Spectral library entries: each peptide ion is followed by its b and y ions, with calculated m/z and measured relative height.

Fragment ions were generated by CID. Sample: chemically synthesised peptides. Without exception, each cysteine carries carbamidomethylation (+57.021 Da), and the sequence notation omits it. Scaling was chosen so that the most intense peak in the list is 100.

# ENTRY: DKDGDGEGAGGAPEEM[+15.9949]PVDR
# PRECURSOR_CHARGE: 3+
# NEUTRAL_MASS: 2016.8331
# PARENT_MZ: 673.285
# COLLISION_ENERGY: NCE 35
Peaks
195.111 / 1 y3++
243.637 / 1 y4++
244.129 / 1 b2+
266.106 / 1 b5++
290.146 / 1 y2+
317.155 / 1 y5++
359.138 / 1 b7++
359.156 / 1 b3+
381.676 / 1 y6++
387.649 / 1 b8++
389.214 / 1 y3+
416.178 / 1 b4+
446.197 / 1 y7++
451.678 / 1 b10++
480.189 / 2 b11++
486.267 / 14 y4+
494.724 / 100 y8++
515.707 / 16 b12++
530.242 / 4 y9++
531.205 / 1 b5+
558.753 / 2 y10++
564.234 / 1 b13++
587.264 / 5 y11++
588.226 / 1 b6+
622.782 / 1 y12++
628.755 / 4 b14++
633.302 / 4 y5+
651.293 / 4 y13++
693.276 / 2 b15++
715.814 / 1 y14++
717.269 / 3 b7+
744.325 / 2 y15++
762.345 / 6 y6+
766.794 / 10 b16++
774.290 / 1 b8+
801.839 / 1 y16++
815.320 / 1 b17++
830.349 / 1 y17++
845.327 / 4 b9+
864.854 / 2 b18++
887.863 / 1 y18++
891.388 / 3 y7+
902.349 / 3 b10+
922.368 / 2 b19++
959.370 / 3 b11+
988.440 / 33 y8+
1030.407 / 38 b12+
1059.478 / 1 y9+
1116.499 / 1 y10+
1127.460 / 1 b13+
1173.521 / 1 y11+
1244.558 / 1 y12+
1256.503 / 1 b14+
1385.545 / 1 b15+
1532.581 / 1 b16+

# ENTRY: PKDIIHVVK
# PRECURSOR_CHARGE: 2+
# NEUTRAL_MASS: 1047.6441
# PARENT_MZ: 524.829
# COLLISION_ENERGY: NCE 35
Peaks
147.113 / 1 y1+
226.155 / 21 b2+
246.181 / 8 y2+
284.179 / 1 b5++
298.200 / 1 y5++
341.182 / 11 b3+
345.250 / 6 y3+
352.708 / 3 b6++
402.242 / 10 b7++
412.255 / 1 y7++
451.777 / 18 b8++
454.266 / 9 b4+
476.303 / 29 y8++
482.309 / 21 y4+
567.350 / 12 b5+
595.393 / 20 y5+
704.409 / 10 b6+
708.477 / 20 y6+
803.477 / 19 b7+
823.504 / 100 y7+
902.546 / 29 b8+
951.599 / 7 y8+

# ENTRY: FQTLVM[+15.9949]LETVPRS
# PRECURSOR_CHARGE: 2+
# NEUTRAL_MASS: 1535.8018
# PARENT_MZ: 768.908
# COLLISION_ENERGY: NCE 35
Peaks
262.151 / 2 y2+
276.134 / 9 b2+
359.204 / 100 y3+
377.182 / 4 b3+
401.227 / 1 y7++
458.272 / 25 y4+
490.266 / 3 b4+
524.279 / 1 y9++
559.320 / 30 y5+
589.334 / 8 b5+
631.345 / 3 y11++
688.362 / 20 y6+
695.374 / 2 y12++
716.387 / 14 b12++
736.370 / 13 b6+
801.446 / 14 y7+
849.454 / 5 b7+
948.482 / 33 y8+
978.496 / 13 b8+
1047.550 / 27 y9+
1079.544 / 14 b9+
1160.634 / 63 y10+
1178.613 / 52 b10+
1261.682 / 30 y11+
1275.665 / 1 b11+
1389.741 / 1 y12+

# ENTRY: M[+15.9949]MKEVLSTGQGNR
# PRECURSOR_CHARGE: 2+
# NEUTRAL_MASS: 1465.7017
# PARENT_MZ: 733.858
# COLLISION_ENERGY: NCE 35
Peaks
279.083 / 8 b2+
289.162 / 1 y2+
346.183 / 8 y3+
360.175 / 2 y7++
407.178 / 13 b3+
418.206 / 1 b7++
474.242 / 7 y4+
497.241 / 1 b9++
531.263 / 36 y5+
536.221 / 20 b4+
561.270 / 2 b10++
594.820 / 48 y11++
632.311 / 36 y6+
635.289 / 24 b5+
660.340 / 11 y12++
719.343 / 100 y7+
748.373 / 20 b6+
832.427 / 97 y8+
835.405 / 5 b7+
931.496 / 61 y9+
936.453 / 6 b8+
993.474 / 2 b9+
1060.538 / 94 y10+
1121.533 / 6 b10+
1178.554 / 3 b11+
1188.633 / 18 y11+
1292.597 / 7 b12+
1319.674 / 3 y12+

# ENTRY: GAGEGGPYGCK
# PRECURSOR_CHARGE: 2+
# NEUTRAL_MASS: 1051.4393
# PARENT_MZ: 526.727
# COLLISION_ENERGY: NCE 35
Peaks
147.113 / 1 y1+
186.087 / 5 b3+
307.143 / 9 y2+
312.644 / 2 y5++
315.130 / 19 b4+
341.155 / 1 y6++
364.165 / 44 y3+
369.666 / 7 y7++
372.151 / 4 b5+
429.173 / 7 b6+
434.187 / 3 y8++
462.698 / 80 y9++
498.216 / 23 y10++
624.281 / 34 y5+
681.302 / 30 y6+
689.289 / 19 b8+
738.324 / 100 y7+
746.310 / 4 b9+
867.367 / 8 y8+
906.341 / 10 b10+
924.388 / 21 y9+
995.425 / 1 y10+

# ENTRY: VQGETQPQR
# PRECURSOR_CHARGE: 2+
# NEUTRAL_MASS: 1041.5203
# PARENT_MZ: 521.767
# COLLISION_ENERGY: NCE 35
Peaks
175.119 / 3 y1+
228.134 / 27 b2+
285.156 / 4 b3+
303.178 / 2 y2+
315.172 / 1 y5++
379.693 / 1 y6++
400.230 / 41 y3+
408.204 / 3 y7++
414.198 / 8 b4+
472.233 / 16 y8++
515.246 / 14 b5+
528.289 / 2 y4+
629.337 / 20 y5+
643.305 / 18 b6+
740.357 / 1 b7+
758.379 / 6 y6+
815.401 / 100 y7+
868.416 / 4 b8+
943.459 / 1 y8+

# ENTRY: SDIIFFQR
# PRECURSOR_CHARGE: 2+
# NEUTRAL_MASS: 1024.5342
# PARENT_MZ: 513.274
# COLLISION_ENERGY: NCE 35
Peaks
175.119 / 4 y1+
203.066 / 4 b2+
299.161 / 1 y4++
303.178 / 8 y2+
316.150 / 38 b3+
355.703 / 1 y5++
412.245 / 20 y6++
429.234 / 44 b4+
450.246 / 35 y3+
469.758 / 1 y7++
576.303 / 23 b5+
597.314 / 100 y4+
710.398 / 63 y5+
723.371 / 7 b6+
823.482 / 16 y6+
851.430 / 8 b7+
938.509 / 1 y7+

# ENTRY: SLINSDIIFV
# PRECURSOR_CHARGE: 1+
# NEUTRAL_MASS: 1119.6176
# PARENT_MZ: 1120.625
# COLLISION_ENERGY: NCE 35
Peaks
314.207 / 1 b3+
428.250 / 2 b4+
515.282 / 1 b5+
606.350 / 1 y5+
630.309 / 11 b6+
743.393 / 39 b7+
807.425 / 6 y7+
856.477 / 84 b8+
920.509 / 7 y8+
1003.546 / 100 b9+

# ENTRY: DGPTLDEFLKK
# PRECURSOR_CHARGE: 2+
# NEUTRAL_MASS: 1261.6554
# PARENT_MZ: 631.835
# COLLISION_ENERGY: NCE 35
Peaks
270.108 / 1 b3+
275.208 / 2 y2+
371.156 / 1 b4+
388.292 / 1 y3+
390.219 / 1 y6++
446.761 / 1 y7++
484.240 / 2 b5+
497.284 / 1 y8++
535.360 / 3 y4+
545.811 / 23 y9++
558.782 / 1 b10++
574.322 / 100 y10++
599.267 / 4 b6+
664.403 / 11 y5+
728.310 / 1 b7+
779.430 / 12 y6+
875.378 / 1 b8+
892.514 / 7 y7+
988.462 / 3 b9+
993.562 / 3 y8+
1090.614 / 1 y9+
1116.557 / 2 b10+
1147.636 / 1 y10+

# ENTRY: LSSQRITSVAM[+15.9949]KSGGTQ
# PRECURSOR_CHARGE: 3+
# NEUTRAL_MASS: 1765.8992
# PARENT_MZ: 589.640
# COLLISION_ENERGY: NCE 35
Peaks
201.123 / 4 b2+
248.124 / 3 y2+
288.155 / 1 b3+
289.151 / 1 y6++
305.146 / 2 y3+
343.203 / 2 b6++
362.668 / 6 y7++
393.727 / 9 b7++
398.187 / 32 y8++
416.214 / 4 b4+
437.243 / 5 b8++
447.721 / 8 y9++
449.199 / 11 y5+
486.777 / 33 b9++
491.237 / 9 y10++
522.296 / 29 b10++
541.761 / 11 y11++
572.315 / 19 b5+
577.294 / 62 y6+
595.814 / 3 b11++
598.303 / 1 y12++
659.861 / 27 b12++
676.354 / 7 y13++
685.399 / 9 b6+
703.377 / 13 b13++
724.329 / 47 y7+
731.888 / 18 b14++
740.383 / 6 y14++
760.398 / 20 b15++
783.899 / 75 y15++
786.447 / 12 b7+
795.367 / 61 y8+
810.922 / 100 b16++
827.415 / 34 y16++
873.479 / 9 b8+
894.435 / 5 y9+
972.547 / 24 b9+
981.467 / 8 y10+
1043.584 / 6 b10+
1082.515 / 1 y11+
1190.620 / 2 b11+

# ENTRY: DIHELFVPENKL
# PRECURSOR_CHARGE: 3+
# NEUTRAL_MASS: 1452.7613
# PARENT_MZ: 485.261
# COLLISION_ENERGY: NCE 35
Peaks
229.118 / 1 b2+
248.114 / 1 b4++
252.145 / 1 y4++
260.197 / 1 y2+
300.671 / 100 y5++
304.656 / 1 b5++
350.205 / 10 y6++
366.177 / 4 b3+
374.240 / 1 y3+
378.190 / 3 b6++
423.740 / 1 y7++
427.724 / 63 b7++
476.250 / 11 b8++
480.282 / 1 y8++
495.220 / 1 b4+
503.282 / 2 y4+
540.772 / 1 b9++
544.803 / 1 y9++
597.793 / 1 b10++
600.335 / 85 y5+
608.304 / 1 b5+
613.332 / 2 y10++
661.841 / 4 b11++
669.874 / 1 y11++
699.404 / 2 y6+
755.372 / 18 b6+
846.472 / 1 y7+
854.441 / 41 b7+
1194.579 / 1 b10+

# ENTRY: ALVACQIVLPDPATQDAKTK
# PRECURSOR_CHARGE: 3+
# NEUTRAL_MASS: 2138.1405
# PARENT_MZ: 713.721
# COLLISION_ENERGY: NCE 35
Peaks
248.160 / 1 y2+
284.197 / 11 b3+
355.234 / 9 b4+
376.255 / 12 y3+
447.293 / 1 y4+
480.261 / 18 y9++
515.265 / 6 b5+
537.775 / 3 y10++
562.320 / 2 y5+
586.301 / 60 y11++
642.843 / 43 y12++
643.323 / 43 b6+
690.378 / 44 y6+
692.378 / 72 y13++
748.920 / 38 y14++
756.407 / 19 b7+
791.426 / 3 y7+
812.949 / 33 y15++
855.476 / 13 b8+
862.463 / 2 y8+
892.964 / 53 y16++
928.483 / 100 y17++
946.501 / 1 b18++
959.516 / 7 y9+
968.560 / 17 b9+
978.017 / 62 y18++
1034.559 / 1 y19++
1065.613 / 1 b10+
1074.543 / 5 y10+
1171.595 / 5 y11+
1180.639 / 2 b11+
1277.692 / 1 b12+
1284.679 / 1 y12+
1348.729 / 1 b13+

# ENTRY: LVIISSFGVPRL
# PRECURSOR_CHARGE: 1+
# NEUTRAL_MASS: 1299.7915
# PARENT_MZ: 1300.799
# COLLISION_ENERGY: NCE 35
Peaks
385.256 / 1 y3+
439.328 / 1 b4+
484.324 / 1 y4+
526.360 / 1 b5+
541.346 / 2 y5+
613.392 / 1 b6+
688.414 / 2 y6+
760.460 / 1 b7+
775.446 / 3 y7+
817.482 / 2 b8+
862.478 / 2 y8+
916.550 / 2 b9+
975.562 / 1 y9+
1013.603 / 1 b10+
1088.646 / 1 y10+
1169.704 / 14 b11+
1187.715 / 100 y11+

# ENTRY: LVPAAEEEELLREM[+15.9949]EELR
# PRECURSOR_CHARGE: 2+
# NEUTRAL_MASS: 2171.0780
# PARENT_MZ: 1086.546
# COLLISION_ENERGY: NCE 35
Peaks
310.213 / 2 b3+
417.246 / 58 y3+
452.287 / 13 b5+
546.288 / 27 y4+
581.329 / 10 b6+
602.821 / 14 y9++
667.343 / 19 y10++
693.324 / 45 y5+
710.372 / 17 b7+
731.864 / 34 y11++
740.388 / 23 b13++
796.385 / 60 y12++
813.906 / 9 b14++
822.366 / 40 y6+
839.415 / 22 b8+
860.907 / 11 y13++
878.427 / 8 b15++
896.425 / 7 y14++
968.457 / 43 b9+
978.467 / 12 y7+
999.490 / 16 b17++
1030.004 / 20 y17++
1194.625 / 7 b11+
1204.635 / 39 y9+
1333.678 / 24 y10+
1350.726 / 48 b12+
1462.721 / 13 y11+
1479.769 / 100 b13+
1626.804 / 8 b14+
1720.806 / 2 y13+
1755.847 / 42 b15+
1791.843 / 2 y14+
1884.890 / 87 b16+
1997.974 / 23 b17+